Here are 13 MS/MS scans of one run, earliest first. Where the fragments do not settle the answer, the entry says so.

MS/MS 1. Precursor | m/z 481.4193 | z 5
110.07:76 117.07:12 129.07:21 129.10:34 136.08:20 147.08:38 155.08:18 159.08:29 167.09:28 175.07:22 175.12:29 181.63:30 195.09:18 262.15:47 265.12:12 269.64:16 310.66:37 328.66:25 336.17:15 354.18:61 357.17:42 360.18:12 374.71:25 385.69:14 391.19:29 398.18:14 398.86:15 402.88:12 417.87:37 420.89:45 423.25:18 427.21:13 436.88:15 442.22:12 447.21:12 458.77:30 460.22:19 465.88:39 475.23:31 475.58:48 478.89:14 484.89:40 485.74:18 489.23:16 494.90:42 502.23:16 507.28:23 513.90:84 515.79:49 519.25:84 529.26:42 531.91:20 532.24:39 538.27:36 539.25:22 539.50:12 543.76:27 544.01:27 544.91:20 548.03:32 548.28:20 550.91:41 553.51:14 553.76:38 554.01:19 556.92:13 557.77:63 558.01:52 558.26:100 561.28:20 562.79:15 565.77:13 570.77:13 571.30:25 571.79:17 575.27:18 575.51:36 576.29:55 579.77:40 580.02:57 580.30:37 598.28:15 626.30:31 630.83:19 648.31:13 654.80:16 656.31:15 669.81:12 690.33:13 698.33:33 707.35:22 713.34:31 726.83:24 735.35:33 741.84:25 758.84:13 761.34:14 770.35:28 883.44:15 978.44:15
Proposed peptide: SSSRGPYESGSGH[Carbamidomethyl]SSGLGHQESR [long shot] or SSSRGPYE[Carbamidomethyl]SGSGHSSGLGHQESR [long shot] or [Carbamidomethyl]-SSSRGPYESGSGHSSGLGHQESR [long shot]
These differ only in where the modification sits.
Assignments (first sequence): imm H (110.07), imm Y (136.08), a2 (147.08), b2 (175.07), y1 (175.12), y2 (262.15), y5^2+ (328.66), y6^2+ (357.17), y3 (391.19), y11^3+ (417.87), y12^3+ (436.88), y8^2+ (442.22), y13^3+ (465.88), b5 (475.23), y14^3+ (484.89), y9^2+ (485.74), y4-NH3 (502.23), y15^3+ (513.90), y4 (519.25), y10^2+ (529.26), y16^3+ (556.92), y11^2+ (626.30), y12^2+ (654.80), y5 (656.31), y13^2+ (698.33), a7 (707.35), y6 (713.34), y14^2+ (726.83), b7 (735.35), y15-H2O^2+ (761.34), y15^2+ (770.35), y8 (883.44)

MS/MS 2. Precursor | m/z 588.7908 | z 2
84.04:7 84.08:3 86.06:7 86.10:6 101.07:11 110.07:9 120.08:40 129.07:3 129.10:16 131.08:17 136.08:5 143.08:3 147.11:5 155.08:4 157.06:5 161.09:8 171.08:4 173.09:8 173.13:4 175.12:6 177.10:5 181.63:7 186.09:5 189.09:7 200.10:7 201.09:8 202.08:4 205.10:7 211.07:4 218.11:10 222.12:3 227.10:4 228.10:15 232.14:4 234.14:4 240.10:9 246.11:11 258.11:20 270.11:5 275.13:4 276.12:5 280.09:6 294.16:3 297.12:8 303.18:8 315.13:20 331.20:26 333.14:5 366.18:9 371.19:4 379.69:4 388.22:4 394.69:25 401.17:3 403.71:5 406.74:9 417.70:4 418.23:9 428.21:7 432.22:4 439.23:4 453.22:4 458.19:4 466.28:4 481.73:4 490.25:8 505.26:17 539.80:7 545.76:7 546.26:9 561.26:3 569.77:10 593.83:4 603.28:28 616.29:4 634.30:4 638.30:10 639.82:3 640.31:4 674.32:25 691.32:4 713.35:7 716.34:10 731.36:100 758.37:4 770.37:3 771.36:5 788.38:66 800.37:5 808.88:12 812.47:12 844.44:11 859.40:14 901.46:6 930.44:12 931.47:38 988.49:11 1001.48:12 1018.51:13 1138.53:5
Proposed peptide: [Carbamidomethyl]-TSSLPESSPSK [likely]
Assignments: imm E-H2O (84.04), imm K-NH3 (84.08), imm L/I (86.10), y1-H2O (129.10), a1 (131.08), y1 (147.11), a2 (218.11), b2-H2O (228.10), y2 (234.14), b2 (246.11), b3-H2O (315.13), y3 (331.20), b3 (333.14), y7^2+ (366.18), internal-PESS (401.17), y4 (418.23), b4-H2O (428.21), y5 (505.26), y6-H2O (616.29), y6 (634.30), y7-H2O (713.35), y7 (731.36), y8 (844.44), y9 (931.47), y10-NH3 (1001.48), y10 (1018.51)

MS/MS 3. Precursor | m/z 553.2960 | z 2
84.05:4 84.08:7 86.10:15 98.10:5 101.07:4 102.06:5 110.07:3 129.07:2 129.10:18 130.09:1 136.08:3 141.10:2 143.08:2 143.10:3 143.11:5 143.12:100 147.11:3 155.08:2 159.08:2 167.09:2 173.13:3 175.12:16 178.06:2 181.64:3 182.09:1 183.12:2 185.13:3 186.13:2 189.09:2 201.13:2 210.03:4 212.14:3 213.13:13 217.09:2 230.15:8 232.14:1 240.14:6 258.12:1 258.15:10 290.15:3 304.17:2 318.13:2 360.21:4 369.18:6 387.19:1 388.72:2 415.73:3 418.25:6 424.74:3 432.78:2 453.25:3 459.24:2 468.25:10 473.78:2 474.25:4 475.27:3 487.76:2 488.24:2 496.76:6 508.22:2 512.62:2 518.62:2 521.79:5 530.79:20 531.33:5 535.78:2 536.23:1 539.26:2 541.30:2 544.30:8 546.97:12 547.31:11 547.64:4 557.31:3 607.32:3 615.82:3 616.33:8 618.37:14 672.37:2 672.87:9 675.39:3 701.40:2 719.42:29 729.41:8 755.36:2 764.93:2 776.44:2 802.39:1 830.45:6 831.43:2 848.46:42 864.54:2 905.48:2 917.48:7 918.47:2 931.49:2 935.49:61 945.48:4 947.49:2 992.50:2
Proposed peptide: [Carbamidomethyl]-LSETSIKDR [toss-up]
Assignments: imm E-H2O (84.05), imm K-NH3 (84.08), imm L/I (86.10), imm E (102.06), a1 (143.12), internal-SI-CO (173.13), y1 (175.12), internal-SI-H2O (183.12), internal-TS (189.09), internal-SI (201.13), internal-SE (217.09), a2 (230.15), b2-H2O (240.14), b2 (258.15), y2 (290.15), internal-SET (318.13), y6^2+ (360.21), b3-H2O (369.18), b3 (387.19), y7-H2O^2+ (415.73), y3 (418.25), y7^2+ (424.74), y8-H2O^2+ (459.24), y8^2+ (468.25), b4 (488.24), y4 (531.33), precursor-H2O^2+ (544.30), y5 (618.37), y6-H2O (701.40), y6 (719.42), y7-H2O (830.45), y7-NH3 (831.43), y7 (848.46), y8-H2O (917.48), y8-NH3 (918.47), b8 (931.49), y8 (935.49)

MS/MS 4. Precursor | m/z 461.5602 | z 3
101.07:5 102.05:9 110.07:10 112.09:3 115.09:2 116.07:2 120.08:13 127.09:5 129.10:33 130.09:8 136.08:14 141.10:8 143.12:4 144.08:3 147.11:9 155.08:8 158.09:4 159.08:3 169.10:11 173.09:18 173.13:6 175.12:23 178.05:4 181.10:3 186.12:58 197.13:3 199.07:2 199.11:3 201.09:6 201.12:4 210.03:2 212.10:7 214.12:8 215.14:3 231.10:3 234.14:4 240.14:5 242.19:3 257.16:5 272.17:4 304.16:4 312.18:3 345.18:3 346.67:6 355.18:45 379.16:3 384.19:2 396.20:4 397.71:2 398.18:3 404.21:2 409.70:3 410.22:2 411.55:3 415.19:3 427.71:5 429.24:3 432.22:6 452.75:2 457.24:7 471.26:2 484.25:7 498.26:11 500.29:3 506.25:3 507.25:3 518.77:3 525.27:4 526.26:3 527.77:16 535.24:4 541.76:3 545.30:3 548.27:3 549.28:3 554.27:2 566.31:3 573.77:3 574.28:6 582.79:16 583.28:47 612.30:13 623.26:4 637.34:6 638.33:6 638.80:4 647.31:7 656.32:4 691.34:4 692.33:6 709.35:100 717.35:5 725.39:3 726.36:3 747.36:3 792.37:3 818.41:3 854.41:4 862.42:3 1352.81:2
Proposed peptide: AEQSLHD[Carbamidomethyl]LQER [likely] or AEQSLH[Carbamidomethyl]DLQER [long shot]
These differ only in where the modification sits.
Assignments (first sequence): imm Q (101.07), imm E (102.05), imm H (110.07), imm R-NH3 (112.09), y1-NH3 (158.09), a2 (173.09), y1 (175.12), b2 (201.09), y2 (304.16), y3-NH3 (415.19), y6^2+ (427.71), y3 (432.22), y7^2+ (484.25), y8-H2O^2+ (518.77), y8^2+ (527.77), y4 (545.30), y9-H2O^2+ (582.79), y9-NH3^2+ (583.28), y10-H2O^2+ (647.31), y10^2+ (656.32), y5 (717.35), y6 (854.41)

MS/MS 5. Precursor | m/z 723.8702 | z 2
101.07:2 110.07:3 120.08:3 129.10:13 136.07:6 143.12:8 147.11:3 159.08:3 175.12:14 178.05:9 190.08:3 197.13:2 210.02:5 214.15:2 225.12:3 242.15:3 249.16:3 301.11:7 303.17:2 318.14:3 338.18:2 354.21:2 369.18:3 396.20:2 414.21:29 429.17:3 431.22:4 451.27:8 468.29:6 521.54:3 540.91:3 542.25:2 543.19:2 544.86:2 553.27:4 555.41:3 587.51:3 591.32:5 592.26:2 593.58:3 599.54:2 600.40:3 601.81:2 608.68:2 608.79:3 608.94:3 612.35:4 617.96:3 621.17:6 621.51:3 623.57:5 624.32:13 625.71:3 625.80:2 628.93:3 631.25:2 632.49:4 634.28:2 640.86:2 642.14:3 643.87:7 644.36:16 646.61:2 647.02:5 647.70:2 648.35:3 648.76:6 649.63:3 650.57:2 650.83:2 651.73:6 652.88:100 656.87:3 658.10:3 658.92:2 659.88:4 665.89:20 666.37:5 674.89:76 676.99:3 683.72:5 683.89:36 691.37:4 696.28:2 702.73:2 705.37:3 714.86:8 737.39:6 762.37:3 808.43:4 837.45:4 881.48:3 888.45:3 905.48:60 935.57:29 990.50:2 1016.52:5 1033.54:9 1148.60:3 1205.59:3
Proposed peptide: no reliable match

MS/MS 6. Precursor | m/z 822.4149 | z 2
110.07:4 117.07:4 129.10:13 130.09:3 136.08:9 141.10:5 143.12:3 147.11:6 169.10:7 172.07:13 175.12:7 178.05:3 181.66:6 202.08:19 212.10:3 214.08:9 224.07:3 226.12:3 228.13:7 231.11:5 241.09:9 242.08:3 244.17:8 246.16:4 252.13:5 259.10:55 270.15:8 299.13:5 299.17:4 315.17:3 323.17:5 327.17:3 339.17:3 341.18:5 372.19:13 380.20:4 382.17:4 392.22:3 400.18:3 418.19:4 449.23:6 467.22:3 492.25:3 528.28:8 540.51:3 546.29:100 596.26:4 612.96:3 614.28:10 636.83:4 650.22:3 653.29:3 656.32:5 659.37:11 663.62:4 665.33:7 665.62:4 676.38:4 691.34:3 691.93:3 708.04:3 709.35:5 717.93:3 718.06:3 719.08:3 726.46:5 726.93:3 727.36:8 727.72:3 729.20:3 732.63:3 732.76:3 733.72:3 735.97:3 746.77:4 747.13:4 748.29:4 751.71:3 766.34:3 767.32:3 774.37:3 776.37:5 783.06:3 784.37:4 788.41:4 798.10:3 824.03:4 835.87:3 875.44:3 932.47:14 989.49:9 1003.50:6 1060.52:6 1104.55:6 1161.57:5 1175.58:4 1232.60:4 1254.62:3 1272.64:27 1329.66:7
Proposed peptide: [Carbamidomethyl]-SNLPATAGSEIPGGSTK [likely]
Assignments: a1 (117.07), y1-H2O (129.10), y1-NH3 (130.09), internal-PA-CO (141.10), y1 (147.11), internal-PA (169.10), internal-GGS (202.08), internal-PGG (212.10), internal-NL (228.13), a2 (231.11), b2-H2O (241.09), b2-NH3 (242.08), internal-PAT-H2O (252.13), b2 (259.10), internal-PAT (270.15), internal-PGGS (299.13), internal-PATA (341.18), b3 (372.19), y4 (392.22), internal-PGGST (400.18), y5 (449.23), y6-H2O (528.28), y6 (546.29), y14^2+ (636.83), y7 (659.37), y8 (788.41), y9 (875.44), y10 (932.47), y11 (1003.50), y12 (1104.55), y13 (1175.58), y14-H2O (1254.62), y14 (1272.64)

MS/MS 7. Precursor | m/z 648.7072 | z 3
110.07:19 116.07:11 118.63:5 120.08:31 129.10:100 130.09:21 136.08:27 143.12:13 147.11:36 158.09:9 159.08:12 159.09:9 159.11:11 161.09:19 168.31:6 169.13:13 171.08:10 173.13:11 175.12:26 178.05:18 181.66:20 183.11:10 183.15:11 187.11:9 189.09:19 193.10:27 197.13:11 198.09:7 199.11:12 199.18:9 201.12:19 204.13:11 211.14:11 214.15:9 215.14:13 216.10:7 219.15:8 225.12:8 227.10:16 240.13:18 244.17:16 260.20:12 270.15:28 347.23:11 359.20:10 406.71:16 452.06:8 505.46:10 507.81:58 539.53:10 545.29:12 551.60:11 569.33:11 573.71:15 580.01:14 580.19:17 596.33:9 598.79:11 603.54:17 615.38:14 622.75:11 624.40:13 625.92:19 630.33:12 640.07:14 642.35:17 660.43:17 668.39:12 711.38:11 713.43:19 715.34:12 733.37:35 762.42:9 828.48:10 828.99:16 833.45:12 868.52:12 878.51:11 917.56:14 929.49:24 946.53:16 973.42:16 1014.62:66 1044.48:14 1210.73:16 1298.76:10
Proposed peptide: TSVTEKSPVPEKTLVSLK via the M+1 peak [near certain]
Source protein: Ladinin-1 (Lad1, P57016)
Assignments: y1-H2O (129.10), y1-NH3 (130.09), y1 (147.11), a2 (161.09), b2-H2O (171.08), b2 (189.09), y4-NH3^2+ (215.14), y2 (260.20), b3-H2O (270.15), y3 (347.23), b8-H2O^2+ (406.71), y9^2+ (507.81), internal-PEKTL (569.33), b12^2+ (642.35), y6 (660.43), internal-PEKTLV (668.39), y13^2+ (713.43), b7 (733.37), y15^2+ (828.48), b16-H2O^2+ (833.45), y8 (917.56), b9 (929.49), y9 (1014.62), y11 (1210.73)

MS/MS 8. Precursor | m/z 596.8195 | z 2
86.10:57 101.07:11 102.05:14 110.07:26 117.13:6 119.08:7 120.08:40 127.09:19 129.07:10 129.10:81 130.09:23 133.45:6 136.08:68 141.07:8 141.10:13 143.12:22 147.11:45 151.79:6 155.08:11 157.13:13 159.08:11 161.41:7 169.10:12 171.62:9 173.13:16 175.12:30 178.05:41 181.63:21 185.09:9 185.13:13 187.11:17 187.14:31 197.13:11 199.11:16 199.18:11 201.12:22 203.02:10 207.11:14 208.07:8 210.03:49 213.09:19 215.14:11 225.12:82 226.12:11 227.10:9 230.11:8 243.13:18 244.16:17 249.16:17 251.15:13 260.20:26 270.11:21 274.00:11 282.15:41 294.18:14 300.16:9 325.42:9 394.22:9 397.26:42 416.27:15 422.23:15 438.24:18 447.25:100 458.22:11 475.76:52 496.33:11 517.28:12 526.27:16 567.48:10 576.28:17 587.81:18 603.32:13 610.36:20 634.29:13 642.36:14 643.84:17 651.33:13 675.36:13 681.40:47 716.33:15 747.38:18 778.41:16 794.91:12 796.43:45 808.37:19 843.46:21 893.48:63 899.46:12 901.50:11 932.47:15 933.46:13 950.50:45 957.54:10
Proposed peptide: [Formyl]-ITGPDANVHLK [very likely]
Error: -0.3 ppm | Source protein: AHNAK nucleoprotein (Ahnak, E9Q616)
Assignments: imm L/I (86.10), imm H (110.07), internal-GP-CO (127.09), y1-H2O (129.10), y1-NH3 (130.09), internal-TG-H2O (141.07), y1 (147.11), internal-GP (155.08), internal-TG (159.08), internal-PD-CO (185.09), internal-PD (213.09), a2 (215.14), b2-H2O (225.12), b2 (243.13), internal-HL (251.15), y2 (260.20), internal-GPD (270.11), b3-H2O (282.15), b3 (300.16), y3 (397.26), y8-H2O^2+ (438.24), y8^2+ (447.25), b9-H2O^2+ (458.22), y9^2+ (475.76), y4 (496.33), y10-H2O^2+ (517.28), y5 (610.36), y6 (681.40), y7-H2O (778.41), y7 (796.43), y8 (893.48), y9 (950.50)

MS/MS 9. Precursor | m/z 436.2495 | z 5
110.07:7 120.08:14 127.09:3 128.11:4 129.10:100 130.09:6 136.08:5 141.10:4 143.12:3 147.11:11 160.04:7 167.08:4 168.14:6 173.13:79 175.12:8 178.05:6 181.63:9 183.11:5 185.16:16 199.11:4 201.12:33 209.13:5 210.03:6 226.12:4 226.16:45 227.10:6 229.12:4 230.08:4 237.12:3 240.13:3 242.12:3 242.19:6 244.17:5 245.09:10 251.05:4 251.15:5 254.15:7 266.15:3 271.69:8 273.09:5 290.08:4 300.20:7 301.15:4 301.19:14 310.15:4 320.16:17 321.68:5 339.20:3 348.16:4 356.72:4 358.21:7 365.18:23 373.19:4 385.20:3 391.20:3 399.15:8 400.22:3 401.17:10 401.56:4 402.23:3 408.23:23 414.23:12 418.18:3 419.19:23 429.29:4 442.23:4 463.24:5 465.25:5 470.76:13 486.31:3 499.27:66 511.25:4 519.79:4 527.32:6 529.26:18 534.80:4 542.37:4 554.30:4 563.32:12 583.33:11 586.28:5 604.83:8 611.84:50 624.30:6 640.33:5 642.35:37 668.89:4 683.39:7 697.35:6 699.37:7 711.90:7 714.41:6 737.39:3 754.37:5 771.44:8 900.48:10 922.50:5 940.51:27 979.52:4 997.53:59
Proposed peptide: IKGDLDISIPKPEGD[Carbamidomethyl]LKGPK [likely] or IKGDLDISIPKPE[Carbamidomethyl]GDLKGPK [long shot]
These differ only in where the modification sits.
Source protein: AHNAK nucleoprotein (Ahnak, E9Q616)
Assignments (first sequence): y1-H2O (129.10), y1-NH3 (130.09), b3-H2O^2+ (141.10), y1 (147.11), b4-NH3^2+ (199.11), y2-H2O (226.16), b2 (242.19), y2 (244.17), y5^2+ (271.69), internal-KGD (301.15), y3 (301.19), b6^2+ (321.68), y11^3+ (408.23), b4 (414.23), y4 (429.29), y8-NH3^2+ (442.23), y9^2+ (499.27), b5 (527.32), y5 (542.37), y10^2+ (563.32), y11^2+ (611.84), b6 (642.35), internal-PEGD[Carbamidomethyl]LK (697.35), y13^2+ (711.90), y6 (714.41), y7 (771.44), y8 (900.48), y9-H2O (979.52), y9 (997.53)

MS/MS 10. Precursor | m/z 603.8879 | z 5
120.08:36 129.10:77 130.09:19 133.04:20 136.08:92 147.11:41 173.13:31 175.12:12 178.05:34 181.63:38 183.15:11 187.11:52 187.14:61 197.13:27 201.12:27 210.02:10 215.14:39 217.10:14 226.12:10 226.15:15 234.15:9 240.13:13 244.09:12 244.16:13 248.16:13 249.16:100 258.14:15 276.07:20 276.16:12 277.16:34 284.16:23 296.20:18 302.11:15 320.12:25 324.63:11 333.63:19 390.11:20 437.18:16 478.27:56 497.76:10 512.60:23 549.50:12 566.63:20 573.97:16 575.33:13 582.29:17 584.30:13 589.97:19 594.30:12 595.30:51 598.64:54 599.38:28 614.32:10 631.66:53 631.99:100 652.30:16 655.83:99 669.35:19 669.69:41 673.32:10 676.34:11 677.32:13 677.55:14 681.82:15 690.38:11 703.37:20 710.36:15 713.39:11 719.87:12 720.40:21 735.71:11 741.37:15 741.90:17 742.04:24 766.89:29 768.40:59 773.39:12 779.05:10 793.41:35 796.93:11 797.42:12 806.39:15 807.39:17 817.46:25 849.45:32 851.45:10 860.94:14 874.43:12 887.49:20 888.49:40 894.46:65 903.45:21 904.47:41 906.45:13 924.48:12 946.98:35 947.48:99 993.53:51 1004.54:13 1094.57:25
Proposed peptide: YIC[Carbamidomethyl]DNQDTISSK[Carboxymethyl]LKEC[Carbamidomethyl]C[Carbamidomethyl]DKPLLEK [long shot]
Assignments: y1-H2O (129.10), y1-NH3 (130.09), imm C(cam) (133.04), imm Y (136.08), y1 (147.11), a2 (249.16), y2-H2O (258.14), y2 (276.16), b2 (277.16), internal-C[Carbamidomethyl]DN (390.11), b3 (437.18), y5 (599.38), y15^3+ (631.66), y15^3+ isotope (631.99), y16^3+ (669.35), y16^3+ isotope (669.69), y11^2+ (710.36), y18^3+ (741.37), y12^2+ (766.89), y14-H2O^2+ (894.46), y14^2+ (903.45), y15^2+ (946.98)

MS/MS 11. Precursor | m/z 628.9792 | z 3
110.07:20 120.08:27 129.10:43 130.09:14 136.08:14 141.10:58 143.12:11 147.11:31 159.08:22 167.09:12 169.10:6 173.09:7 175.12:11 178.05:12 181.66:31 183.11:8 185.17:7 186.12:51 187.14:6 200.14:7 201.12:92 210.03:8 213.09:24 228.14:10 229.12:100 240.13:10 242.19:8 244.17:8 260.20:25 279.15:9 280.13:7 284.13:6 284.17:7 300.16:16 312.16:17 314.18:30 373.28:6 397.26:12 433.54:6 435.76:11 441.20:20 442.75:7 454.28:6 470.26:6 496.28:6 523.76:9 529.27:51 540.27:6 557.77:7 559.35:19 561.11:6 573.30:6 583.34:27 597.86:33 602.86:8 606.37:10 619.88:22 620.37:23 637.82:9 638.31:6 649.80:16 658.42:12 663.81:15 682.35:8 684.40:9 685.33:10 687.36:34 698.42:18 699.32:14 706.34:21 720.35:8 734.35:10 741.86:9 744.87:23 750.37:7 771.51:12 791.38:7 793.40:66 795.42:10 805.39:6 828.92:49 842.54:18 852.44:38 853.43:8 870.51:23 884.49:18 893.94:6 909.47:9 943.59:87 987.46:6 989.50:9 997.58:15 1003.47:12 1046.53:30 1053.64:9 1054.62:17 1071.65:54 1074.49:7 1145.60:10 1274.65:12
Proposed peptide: VEAPDVEVH[Carbamidomethyl]GPDWHLK [toss-up] or VEAPDVEVHGPD[Carbamidomethyl]WHLK [long shot]
These differ only in where the modification sits.
Assignments (first sequence): imm H (110.07), y1-H2O (129.10), y1-NH3 (130.09), y1 (147.11), a2 (201.12), b2 (229.12), y2-H2O (242.19), y2 (260.20), internal-APD (284.13), b3 (300.16), internal-PDV (312.16), y3 (397.26), internal-PDVE (441.20), y8^2+ (523.76), y13^3+ (529.27), internal-PDVEV (540.27), y9^2+ (573.30), y4 (583.34), y10^2+ (637.82), y11^2+ (687.36), internal-PDVEVH[Carbamidomethyl] (734.35), y12^2+ (744.87), y13^2+ (793.40), y6 (795.42), y14^2+ (828.92), y7 (852.44), y8 (1046.53), y9 (1145.60), y10 (1274.65)

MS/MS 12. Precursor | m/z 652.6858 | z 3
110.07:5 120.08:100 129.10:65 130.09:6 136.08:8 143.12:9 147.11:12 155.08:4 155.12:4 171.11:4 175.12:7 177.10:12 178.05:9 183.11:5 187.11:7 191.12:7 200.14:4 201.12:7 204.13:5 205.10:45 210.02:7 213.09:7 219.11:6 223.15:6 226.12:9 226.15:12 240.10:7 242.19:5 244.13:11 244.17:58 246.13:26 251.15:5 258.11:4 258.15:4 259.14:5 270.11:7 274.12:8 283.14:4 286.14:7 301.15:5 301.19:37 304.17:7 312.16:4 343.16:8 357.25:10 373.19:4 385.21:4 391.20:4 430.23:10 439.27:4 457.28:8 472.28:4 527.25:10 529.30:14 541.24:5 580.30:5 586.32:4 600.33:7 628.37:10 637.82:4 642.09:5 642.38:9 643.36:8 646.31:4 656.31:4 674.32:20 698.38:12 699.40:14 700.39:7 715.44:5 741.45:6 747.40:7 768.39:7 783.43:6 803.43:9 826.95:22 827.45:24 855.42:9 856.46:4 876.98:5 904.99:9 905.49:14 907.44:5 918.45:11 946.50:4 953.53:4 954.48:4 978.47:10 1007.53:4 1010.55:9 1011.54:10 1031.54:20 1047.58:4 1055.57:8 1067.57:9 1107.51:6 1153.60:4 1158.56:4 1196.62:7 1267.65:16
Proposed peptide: FGVSGIKAEGPDVAVD[Carbamidomethyl]LPK [likely]
Assignments: imm F (120.08), y1-H2O (129.10), y1-NH3 (130.09), y1 (147.11), a2 (177.10), b2 (205.10), internal-GVS-H2O (226.12), y2-H2O (226.15), internal-AEG-H2O (240.10), internal-GVS (244.13), y2 (244.17), internal-AEG (258.11), internal-SGI (258.15), internal-GPD (270.11), internal-DVA (286.14), internal-GVSG (301.15), b3 (304.17), internal-PDV (312.16), internal-AVD[Carbamidomethyl] (343.16), y3 (357.25), b4-H2O (373.19), internal-VD[Carbamidomethyl]L (385.21), b4 (391.20), y4 (529.30), y5 (628.37), y13^2+ (698.38), y6 (699.40), y15^2+ (783.43), y16^2+ (826.95), y16^2+ isotope (827.45), y18^2+ (904.99), y18^2+ isotope (905.49), b10 (946.50), y9 (1010.55), y10 (1067.57), b12 (1158.56), y11 (1196.62), y12 (1267.65)

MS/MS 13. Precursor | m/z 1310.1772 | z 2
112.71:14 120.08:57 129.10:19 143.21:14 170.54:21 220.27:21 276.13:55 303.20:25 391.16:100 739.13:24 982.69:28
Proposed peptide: FQDVPSAGGESVAGGGTVATALDKVVGK via the M+2 peak [toss-up]
Assignments: imm F (120.08), y1-H2O (129.10), b2 (276.13), y3 (303.20), b3 (391.16)

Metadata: The sample comes from Mus musculus. The sample: material: keratinocytes; genotype: Cre-inducible TurboID-MAP3K1 transgenic. The enzyme used for digestion was trypsin. The instrument was Orbitrap Eclipse, and the fragmentation method was HCD.